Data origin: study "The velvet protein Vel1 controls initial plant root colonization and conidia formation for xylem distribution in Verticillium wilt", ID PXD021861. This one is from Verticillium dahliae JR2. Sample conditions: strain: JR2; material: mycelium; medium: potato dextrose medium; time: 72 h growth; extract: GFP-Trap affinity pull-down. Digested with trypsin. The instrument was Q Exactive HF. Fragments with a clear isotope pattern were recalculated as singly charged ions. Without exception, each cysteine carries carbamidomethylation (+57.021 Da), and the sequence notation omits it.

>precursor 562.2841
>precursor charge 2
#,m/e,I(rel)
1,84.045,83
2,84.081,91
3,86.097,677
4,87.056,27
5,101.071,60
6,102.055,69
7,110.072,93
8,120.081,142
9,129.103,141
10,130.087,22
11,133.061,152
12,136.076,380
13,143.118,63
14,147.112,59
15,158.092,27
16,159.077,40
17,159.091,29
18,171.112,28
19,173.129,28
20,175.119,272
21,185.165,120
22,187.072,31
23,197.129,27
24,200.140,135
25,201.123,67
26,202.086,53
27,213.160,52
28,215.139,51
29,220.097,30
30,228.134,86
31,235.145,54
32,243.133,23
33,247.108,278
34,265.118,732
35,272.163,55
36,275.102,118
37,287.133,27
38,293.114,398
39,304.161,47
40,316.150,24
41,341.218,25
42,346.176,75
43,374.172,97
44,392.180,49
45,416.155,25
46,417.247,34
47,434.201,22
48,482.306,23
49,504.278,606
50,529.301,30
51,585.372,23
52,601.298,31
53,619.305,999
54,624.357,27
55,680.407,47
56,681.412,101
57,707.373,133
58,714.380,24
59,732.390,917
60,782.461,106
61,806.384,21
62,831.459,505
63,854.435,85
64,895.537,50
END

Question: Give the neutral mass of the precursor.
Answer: 1122.554 Da; that is (m/z − 1.00728) times 2.

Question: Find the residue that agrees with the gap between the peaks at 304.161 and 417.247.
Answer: The gap equals 113.086 and corresponds to leucine or isoleucine (L/I), which has a residue mass of 113.084.

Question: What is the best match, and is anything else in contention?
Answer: EYVIDSLER
Assignment confidence: 0.99

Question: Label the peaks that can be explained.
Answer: y1 (175.119) | y2 (304.161) | y3 (417.247) | y4 (504.278) | y5 (619.305) | y6 (732.390) | y7 (831.459) | b2 (293.114) | b3 (392.180) | y1-NH3 (158.092) | y2-NH3 (287.133) | y5-H2O (601.298) | y6-H2O (714.380) | b2-H2O (275.102) | b3-H2O (374.172) | a1 (102.055) | a2 (265.118) | int(SL-CO) (173.129) | int(VI-CO) (185.165) | int(SL) (201.123) | int(VI) (213.160) | int(LE-CO) (215.139) | int(LE) (243.133) | int(IDS) (316.150) | E-H2O immonium (84.045) | L/I immonium (86.097) | Y immonium (136.076)